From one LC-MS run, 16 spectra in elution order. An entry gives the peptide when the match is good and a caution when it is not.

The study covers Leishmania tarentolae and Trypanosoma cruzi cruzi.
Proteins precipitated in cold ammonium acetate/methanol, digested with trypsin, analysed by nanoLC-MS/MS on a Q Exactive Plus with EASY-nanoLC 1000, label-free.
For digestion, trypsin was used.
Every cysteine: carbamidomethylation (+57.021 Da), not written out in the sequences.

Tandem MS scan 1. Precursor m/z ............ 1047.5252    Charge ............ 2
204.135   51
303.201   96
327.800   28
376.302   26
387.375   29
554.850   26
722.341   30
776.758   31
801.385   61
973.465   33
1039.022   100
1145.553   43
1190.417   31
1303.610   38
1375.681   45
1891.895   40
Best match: NSGATRVN(deam)TATAGTASSGSVVGK
Posterior probability: 0.70
Next best: N(deam)SGATRVNTATAGTASSGSVVGK 0.15
The site of the modification is ambiguous.
Peak annotations, assuming the first: y(2) +GK 204.135, y(3) +V 303.201, b(8) 801.385, b(10) +TA 973.465, b(12) +TA 1145.553, b(14) +GT 1303.610, b(16)-H2O++ 722.341, precursor-NH3++ 1039.022

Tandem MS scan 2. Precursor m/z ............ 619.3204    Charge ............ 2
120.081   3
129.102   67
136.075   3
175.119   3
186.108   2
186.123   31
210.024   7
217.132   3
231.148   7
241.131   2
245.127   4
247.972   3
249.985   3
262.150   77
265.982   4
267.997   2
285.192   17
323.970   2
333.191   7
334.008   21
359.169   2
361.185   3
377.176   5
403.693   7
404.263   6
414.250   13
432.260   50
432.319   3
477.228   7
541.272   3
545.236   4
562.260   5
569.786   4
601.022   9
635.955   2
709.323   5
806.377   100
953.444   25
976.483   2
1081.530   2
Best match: VGKFPFNAN(deam)SR
Posterior probability: 0.99
Next best: none close
Peak annotations: y(1) +R 175.119, y(2) +S 262.150, y(3) +N(deam) 377.176, y(5) +NA 562.260, y(6) +F 709.323, y(7) +P 806.377, y(7)++ 403.693, y(8) +F 953.444, y(8)++ 477.228, y(9) +K 1081.530, y(9)++ 541.272, y(10)++ +G 569.786, b(3) +VGK 285.192, b(4) +F 432.260, b(9) 976.483, y(2)-NH3 245.127, y(3)-H2O 359.169, y(5)-NH3 545.236, b(4)-H2O 414.250, a(2) 129.102, a(4) 404.263, int. GK 186.123, int. GKF 333.191, imm F 120.081

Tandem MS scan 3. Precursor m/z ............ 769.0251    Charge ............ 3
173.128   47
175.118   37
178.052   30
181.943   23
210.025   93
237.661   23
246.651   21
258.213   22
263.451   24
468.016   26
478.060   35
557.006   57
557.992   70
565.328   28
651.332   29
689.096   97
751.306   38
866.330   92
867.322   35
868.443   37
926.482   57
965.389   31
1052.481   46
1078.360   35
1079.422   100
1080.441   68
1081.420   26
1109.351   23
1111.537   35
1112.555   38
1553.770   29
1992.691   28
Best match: VTPDREAVNEINVDCSDVDR via the M+2 peak
Posterior probability: 0.80
Next best: VTPDREAVNEIN(deam)VDCSDVDR via the M+1 peak 0.10
The 1 Da shift has two readings: isotope or deamidation.
Peak annotations, assuming the first: y(1) +R 175.118, y(6) 751.306, y(7) +D 866.330, y(8) +V 965.389, y(9) +N 1079.422, b(8) 868.443, b(10) +NE 1111.537, a(2) 173.128

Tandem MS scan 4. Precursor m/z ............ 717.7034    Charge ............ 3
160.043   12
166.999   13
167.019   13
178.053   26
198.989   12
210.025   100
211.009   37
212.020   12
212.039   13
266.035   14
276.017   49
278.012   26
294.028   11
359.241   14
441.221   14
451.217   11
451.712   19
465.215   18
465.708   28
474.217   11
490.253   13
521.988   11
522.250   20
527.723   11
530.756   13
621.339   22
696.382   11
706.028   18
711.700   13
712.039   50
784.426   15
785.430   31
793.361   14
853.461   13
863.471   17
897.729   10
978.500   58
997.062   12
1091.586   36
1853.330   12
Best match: QDTTHGVAHLLN(deam)NKFDIAR
Posterior probability: 0.85
Next best: none close
Peak annotations: y(3) +IAR 359.241, y(5) +FD 621.339, y(7) +NK 863.471, y(8) +N(deam) 978.500, y(9) +L 1091.586, y(15)++ 853.461, b(9)++ 474.217, b(10)++ +L 530.756, b(8)-NH3 793.361, b(9)-H2O++ 465.215, b(9)-NH3++ 465.708, b(10)-NH3++ 522.250, precursor-H2O+++ 711.700, precursor-NH3+++ 712.039

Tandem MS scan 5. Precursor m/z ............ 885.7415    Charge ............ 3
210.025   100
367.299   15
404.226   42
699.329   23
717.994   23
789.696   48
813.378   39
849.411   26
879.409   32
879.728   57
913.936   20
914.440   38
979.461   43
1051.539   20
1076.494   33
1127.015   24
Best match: SEANTGHMEGYMKTEAERLDATGR via the M+1 peak
Posterior probability: 0.90
Next best: none close
Peak annotations: y(4) 404.226, y(15)++ 849.411, y(16)++ +E 913.936, y(17)++ +M 979.461, y(19)++ +GH 1076.494, y(20)++ +T 1127.015, y(21)+++ +N 789.696, y(22)+++ +A 813.378, precursor-H2O+++ 879.409, precursor-NH3+++ 879.728, y(16)++ 13C 914.440

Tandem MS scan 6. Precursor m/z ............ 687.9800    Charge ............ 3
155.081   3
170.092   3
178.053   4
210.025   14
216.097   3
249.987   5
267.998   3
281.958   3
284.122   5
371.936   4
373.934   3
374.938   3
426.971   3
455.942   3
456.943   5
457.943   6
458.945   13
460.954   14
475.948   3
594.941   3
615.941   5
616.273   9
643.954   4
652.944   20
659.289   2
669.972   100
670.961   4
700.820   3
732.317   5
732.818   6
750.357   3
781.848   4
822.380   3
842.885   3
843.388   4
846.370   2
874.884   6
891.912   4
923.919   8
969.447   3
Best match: GGTPGEVFAEM(ox)FGKEGGCSK via the M+1 peak
Posterior probability: 0.90
Next best: none close
Peak annotations: y(8) 822.380, y(9) +F 969.447, y(13)++ 732.317, y(14)++ +V 781.848, y(15)++ +E 846.370, y(16)++ +G 874.884, y(17)+++ +P 615.941, b(3) +GGT 216.097, y(16)-CH4SO++ 842.885, y(17)+++ 13C 616.273, y(13)++ 13C 732.818, y(16)-CH4SO++ 13C 843.388

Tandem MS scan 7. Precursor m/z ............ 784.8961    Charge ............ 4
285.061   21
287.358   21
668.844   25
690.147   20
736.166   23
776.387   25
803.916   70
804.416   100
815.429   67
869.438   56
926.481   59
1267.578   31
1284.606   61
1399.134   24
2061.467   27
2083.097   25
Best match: NREEPVRLQVNAAEMIPENEPDTLNQK via the M+2 peak
Posterior probability: 0.55
Next best: none close
Peak annotations: y(7) 815.429, y(11) 1284.606, b(14)++ 803.916, b(15)++ +M 869.438, y(11)-NH3 1267.578, b(14)++ 13C 804.416

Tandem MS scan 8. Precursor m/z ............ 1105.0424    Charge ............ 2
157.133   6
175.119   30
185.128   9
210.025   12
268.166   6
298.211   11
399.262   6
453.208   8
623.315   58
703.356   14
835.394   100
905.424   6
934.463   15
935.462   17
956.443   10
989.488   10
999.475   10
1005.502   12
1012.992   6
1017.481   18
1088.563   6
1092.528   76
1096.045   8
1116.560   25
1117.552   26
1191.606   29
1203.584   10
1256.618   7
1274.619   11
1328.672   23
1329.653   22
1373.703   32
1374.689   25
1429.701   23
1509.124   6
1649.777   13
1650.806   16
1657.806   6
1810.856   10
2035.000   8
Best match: ALLTCGYTHVSAVPDAVYDR via the M+1 peak
Posterior probability: 0.99
Next best: none close
Peak annotations: y(1) +R 175.119, y(3) +YD 453.208, y(5) +AV 623.315, y(7) +PD 835.394, y(8) +V 934.463, y(9) +A 1005.502, y(10) +S 1092.528, y(11) +V 1191.606, y(12) +H 1328.672, y(13) +T 1429.701, y(15) +GY 1649.777, y(16)++ +C 905.424, b(2) +AL 185.128, b(3) +L 298.211, b(4) +T 399.262, b(9) 1017.481, b(10) +V 1116.560, b(11) +S 1203.584, b(12) +A 1274.619, b(13) +V 1373.703, b(9)-H2O 999.475, b(12)-H2O 1256.618, a(2) 157.133, a(9) 989.488, precursor-NH3++ 1096.045, int. AVP 268.166, y(8) 13C 935.462

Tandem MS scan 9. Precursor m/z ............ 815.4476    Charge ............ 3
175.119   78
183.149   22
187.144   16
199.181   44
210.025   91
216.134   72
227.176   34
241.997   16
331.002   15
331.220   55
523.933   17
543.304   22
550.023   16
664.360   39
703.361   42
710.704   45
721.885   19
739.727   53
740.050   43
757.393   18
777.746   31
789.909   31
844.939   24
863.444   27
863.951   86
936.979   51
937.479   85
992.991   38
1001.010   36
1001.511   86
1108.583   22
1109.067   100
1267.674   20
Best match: LLSKQFFHNPQAFEVIPDRR via the M+2 peak
Posterior probability: 0.90
Next best: none close
Peak annotations: y(1) +R 175.119, y(2) +R 331.220, y(4) +PD 543.304, y(11)++ 664.360, y(13)++ +HN 789.909, y(14)++ +F 863.444, y(15)++ +F 936.979, y(16)++ +Q 1001.010, y(18)++ +SK 1108.583, b(2) +LL 227.176, a(2) 199.181, y(14)++ 13C 863.951, y(15)++ 13C 937.479, y(16)++ 13C 1001.511

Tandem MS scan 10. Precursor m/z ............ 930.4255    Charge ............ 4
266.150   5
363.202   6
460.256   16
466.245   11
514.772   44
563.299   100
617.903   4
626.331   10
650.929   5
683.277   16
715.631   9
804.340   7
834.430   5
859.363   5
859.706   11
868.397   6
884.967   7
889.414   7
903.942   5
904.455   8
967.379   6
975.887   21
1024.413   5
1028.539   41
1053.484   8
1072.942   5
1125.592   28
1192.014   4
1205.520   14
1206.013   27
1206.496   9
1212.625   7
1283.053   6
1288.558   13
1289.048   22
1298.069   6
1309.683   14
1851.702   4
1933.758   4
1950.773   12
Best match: FAKCDFVGQPGFNDDDVPPPPAPSPPPSAASAAASAK + a calcium ion in place of two protons (+37.947 Da) (site open)
Posterior probability: 0.40
Next best: none close
Peak annotations: y(10) 834.430, y(11)++ +P 466.245, y(12) +P 1028.539, y(12)++ 514.772, y(13) +P 1125.592, y(13)++ 563.299, y(14) +S 1212.625, y(15) +P 1309.683, y(20)++ 884.967, b(7) 868.397, b(9) +GQ 1053.484, b(16) 1851.702, b(17) +V 1950.773, b(17)++ 975.887, b(18)++ +P 1024.413, b(19)++ +P 1072.942, b(22)++ +PPA 1205.520, b(17)-NH3 1933.758, b(17)-NH3++ 967.379, b(24)-H2O++ 1288.558, b(24)-NH3++ 1289.048, int. PPA 266.150, int. PPPA 363.202, int. PPPPA 460.256, b(22)++ 13C 1206.013

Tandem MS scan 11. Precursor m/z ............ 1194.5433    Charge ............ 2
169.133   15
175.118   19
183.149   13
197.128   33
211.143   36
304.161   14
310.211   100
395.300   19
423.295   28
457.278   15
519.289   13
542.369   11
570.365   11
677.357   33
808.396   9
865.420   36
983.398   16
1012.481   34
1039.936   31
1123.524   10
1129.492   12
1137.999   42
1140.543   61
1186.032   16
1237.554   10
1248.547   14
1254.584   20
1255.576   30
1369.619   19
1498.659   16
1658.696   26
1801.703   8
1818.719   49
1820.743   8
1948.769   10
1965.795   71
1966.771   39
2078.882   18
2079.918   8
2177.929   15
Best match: IPVIFCCENN(deam)QFGMGTSKER
Posterior probability: 0.85
Next best: IPVIFCCEN(deam)NQFGMGTSKER 0.10
The site of the modification is ambiguous.
Peak annotations, assuming the first: y(1) +R 175.118, y(2) +E 304.161, y(4) +SK 519.289, y(6) +GT 677.357, y(7) +M 808.396, y(8) +G 865.420, y(9) +F 1012.481, y(10) +Q 1140.543, y(11) +N(deam) 1255.576, y(12) +N 1369.619, y(13) +E 1498.659, y(14) +C 1658.696, y(15) +C 1818.719, y(16) +F 1965.795, y(16)++ 983.398, y(17) +I 2078.882, y(17)++ 1039.936, y(18) +V 2177.929, y(19)++ +P 1137.999, b(2) +IP 211.143, b(3) +V 310.211, b(4) +I 423.295, b(5) +F 570.365, b(10) 1248.547, y(10)-NH3 1123.524, y(11)-H2O 1237.554, y(15)-NH3 1801.703, y(16)-NH3 1948.769, y(19)-NH3++ 1129.492, a(2) 183.149, a(4) 395.300, a(5) 542.369, precursor-NH3++ 1186.032, int. PV-CO 169.133, int. PV 197.128, int. PVIF 457.278

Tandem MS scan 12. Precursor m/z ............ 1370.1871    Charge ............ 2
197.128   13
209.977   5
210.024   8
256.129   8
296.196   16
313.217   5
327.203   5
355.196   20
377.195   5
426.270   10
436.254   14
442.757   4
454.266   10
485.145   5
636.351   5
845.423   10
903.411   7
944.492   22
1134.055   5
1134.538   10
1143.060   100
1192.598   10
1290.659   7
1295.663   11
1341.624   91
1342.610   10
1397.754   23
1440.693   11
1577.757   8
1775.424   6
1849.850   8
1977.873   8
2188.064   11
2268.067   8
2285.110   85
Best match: GTPVVPPLQSNAHVPQNVSFYEMAR via the M+1 peak
Posterior probability: 0.90
Next best: none close
Peak annotations: y(3) +MAR 377.195, y(7) 903.411, y(11) 1341.624, y(12) +V 1440.693, y(13) +H 1577.757, y(16) +SNA 1849.850, y(19) +PLQ 2188.064, y(20) +P 2285.110, y(20)++ 1143.060, y(21)++ +V 1192.598, y(23)++ +PV 1290.659, b(3) +GTP 256.129, b(4) +V 355.196, b(5) +V 454.266, b(14) 1397.754, y(20)-NH3 2268.067, y(20)-H2O++ 1134.055, y(20)-NH3++ 1134.538, b(5)-H2O 436.254, a(4) 327.203, a(5) 426.270, int. PV 197.128, int. PVV 296.196

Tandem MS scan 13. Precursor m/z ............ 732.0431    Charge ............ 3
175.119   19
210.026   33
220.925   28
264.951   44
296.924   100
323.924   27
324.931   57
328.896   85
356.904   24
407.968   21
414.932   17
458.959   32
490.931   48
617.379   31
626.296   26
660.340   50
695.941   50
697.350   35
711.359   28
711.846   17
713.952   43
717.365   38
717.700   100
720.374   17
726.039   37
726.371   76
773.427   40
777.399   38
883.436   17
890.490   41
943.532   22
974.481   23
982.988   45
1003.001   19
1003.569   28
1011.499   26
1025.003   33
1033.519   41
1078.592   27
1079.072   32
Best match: KTAQELNVSLEGIIGTGGGVGR plus a calcium ion in place of two protons (+37.947 Da), site not determined
Posterior probability: 0.40
Next best: none close
Peak annotations: y(1) +R 175.119, y(8) 660.340, y(9) +I 773.427, y(11) +GI 943.532, y(18)++ 883.436, y(20)++ +AQ 982.988, y(21)++ +T 1033.519, b(11)++ 626.296, b(13)++ +GI 711.359, y(20)-NH3++ 974.481, y(21)-NH3++ 1025.003, precursor-H2O+++ 726.039, precursor-NH3+++ 726.371

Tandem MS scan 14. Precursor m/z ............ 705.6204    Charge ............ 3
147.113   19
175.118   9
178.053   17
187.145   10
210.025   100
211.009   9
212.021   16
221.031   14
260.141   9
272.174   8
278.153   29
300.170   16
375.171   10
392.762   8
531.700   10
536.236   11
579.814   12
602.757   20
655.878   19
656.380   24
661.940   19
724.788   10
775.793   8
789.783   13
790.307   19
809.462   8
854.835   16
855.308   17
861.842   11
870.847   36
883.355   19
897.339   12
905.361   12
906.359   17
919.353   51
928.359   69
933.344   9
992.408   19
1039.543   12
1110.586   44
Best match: MKDFMLEEGIMTDEEMK with a calcium ion in place of two protons (+37.947 Da); the site is not settled
Posterior probability: 0.90
Next best: none close
Peak annotations: y(1) +K 147.113, y(2) +M 278.153, y(4) +EE 536.236, y(7) +MTD 883.355, y(14)++ 870.847, y(15)++ +D 928.359, y(16)++ +K 992.408, y(16)+++ 661.940, b(2) +MK 260.141, b(3) +D 375.171, b(7) 933.344, b(8)++ +E 531.700, b(13)++ 790.307, b(14)++ +E 854.835, b(15)++ +E 919.353, y(14)-H2O++ 861.842, a(7) 905.361

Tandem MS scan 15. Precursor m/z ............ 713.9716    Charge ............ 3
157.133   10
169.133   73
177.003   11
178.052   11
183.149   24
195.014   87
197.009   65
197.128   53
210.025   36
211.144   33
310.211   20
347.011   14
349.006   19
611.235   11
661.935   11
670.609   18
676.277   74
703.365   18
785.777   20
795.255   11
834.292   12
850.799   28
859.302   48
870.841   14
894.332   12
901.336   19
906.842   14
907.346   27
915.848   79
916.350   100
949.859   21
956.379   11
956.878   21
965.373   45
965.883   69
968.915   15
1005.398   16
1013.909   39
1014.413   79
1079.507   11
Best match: IPVIFCCENNQFGMGTSK with a calcium ion in place of two protons (+37.947 Da) (unlocalised)
Posterior probability: 0.30
Next best: none close
Peak annotations: y(13)++ 785.777, y(14)++ +F 859.302, y(15)++ +I 915.848, y(16)++ +V 965.373, y(17)++ +P 1013.909, y(17)+++ 676.277, b(2) +IP 211.144, b(3) +V 310.211, y(14)-NH3++ 850.799, y(15)-H2O++ 906.842, y(15)-NH3++ 907.346, y(16)-H2O++ 956.379, y(16)-NH3++ 956.878, y(17)-NH3++ 1005.398, a(2) 183.149, y(15)++ 13C 916.350, y(16)++ 13C 965.883, y(17)++ 13C 1014.413

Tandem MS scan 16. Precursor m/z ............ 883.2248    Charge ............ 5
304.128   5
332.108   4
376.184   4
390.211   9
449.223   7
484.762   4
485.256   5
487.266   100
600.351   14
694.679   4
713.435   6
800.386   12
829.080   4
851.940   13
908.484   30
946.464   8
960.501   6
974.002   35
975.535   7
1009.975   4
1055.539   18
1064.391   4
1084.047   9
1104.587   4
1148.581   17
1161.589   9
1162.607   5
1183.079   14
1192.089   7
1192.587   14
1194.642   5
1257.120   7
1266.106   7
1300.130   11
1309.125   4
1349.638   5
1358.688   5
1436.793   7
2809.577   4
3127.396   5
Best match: TAIRDENPVVVLEHELMYGESFSVSDEAMGEDFLIPWGK via the M+2 peak
Posterior probability: 0.99
Next best: none close
Peak annotations: y(3) +WGK 390.211, y(4) +P 487.266, y(5) +I 600.351, y(6) +L 713.435, y(8) +DF 975.535, y(9) +E 1104.587, y(10) +G 1161.589, b(7) 800.386, b(8)++ +P 449.223, b(11) +VVV 1194.642, b(13) +LE 1436.793, b(15)++ +HE 851.940, b(16)++ +L 908.484, b(17)++ +M 974.002, b(18)++ +Y 1055.539, b(19)++ +G 1084.047, b(20)++ +E 1148.581, b(21)++ +S 1192.089, b(23)++ +FS 1309.125, b(24)++ +V 1358.688, b(21)-H2O++ 1183.079, b(22)-NH3++ 1257.120, b(23)-H2O++ 1300.130, b(24)-H2O++ 1349.638, int. SDE 332.108, int. DFL 376.184, b(21)++ 13C 1192.587